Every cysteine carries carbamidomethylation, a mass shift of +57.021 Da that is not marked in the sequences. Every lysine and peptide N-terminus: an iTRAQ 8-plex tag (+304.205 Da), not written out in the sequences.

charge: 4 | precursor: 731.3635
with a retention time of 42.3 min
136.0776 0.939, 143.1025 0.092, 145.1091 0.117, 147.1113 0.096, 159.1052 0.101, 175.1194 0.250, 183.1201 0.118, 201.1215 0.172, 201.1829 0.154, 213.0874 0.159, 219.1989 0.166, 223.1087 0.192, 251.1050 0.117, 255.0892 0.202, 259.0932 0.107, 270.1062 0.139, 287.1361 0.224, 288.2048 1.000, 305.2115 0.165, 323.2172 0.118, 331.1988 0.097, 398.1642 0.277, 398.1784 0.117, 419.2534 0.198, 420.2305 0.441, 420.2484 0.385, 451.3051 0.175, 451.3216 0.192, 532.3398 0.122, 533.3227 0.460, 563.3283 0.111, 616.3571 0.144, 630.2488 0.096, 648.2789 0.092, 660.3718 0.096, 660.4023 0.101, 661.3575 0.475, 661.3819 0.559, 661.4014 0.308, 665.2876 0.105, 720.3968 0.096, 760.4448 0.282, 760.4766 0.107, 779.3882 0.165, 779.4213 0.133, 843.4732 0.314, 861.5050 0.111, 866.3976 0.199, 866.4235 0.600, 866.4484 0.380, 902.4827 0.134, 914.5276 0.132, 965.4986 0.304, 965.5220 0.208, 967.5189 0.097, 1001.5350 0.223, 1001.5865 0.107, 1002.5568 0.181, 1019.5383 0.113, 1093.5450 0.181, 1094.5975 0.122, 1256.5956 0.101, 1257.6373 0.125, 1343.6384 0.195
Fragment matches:
136.0776 immonium Y
175.1194 y1
270.1062 internal PDG
288.2048 y2
305.2115 tag ion
398.1642 internal PDGQ
419.2534 b1
532.3398 b2
661.3819 b3
760.4448 b4
843.4732 b5-H2O
861.5050 b5
866.4484 y7
914.5276 b6-H2O
965.4986 y8
1002.5568 b7-NH3
1093.5450 y9
1343.6384 y11
Possible sequences:
* NLQ[Deamidated]VTASYPDGQSYQVSYNVDLR	0.75
* N[Deamidated]LQVTASYPDGQSYQVSYNVDLR	0.15

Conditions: The origin of the sample is Arachis hypogaea. Conditions of this sample: run type: fraction series; material: shell; extract: high-pH reversed-phase peptide fraction; itraq channels: mixed treatment conditions. enzyme=trypsin. Instrument: TripleTOF 5600.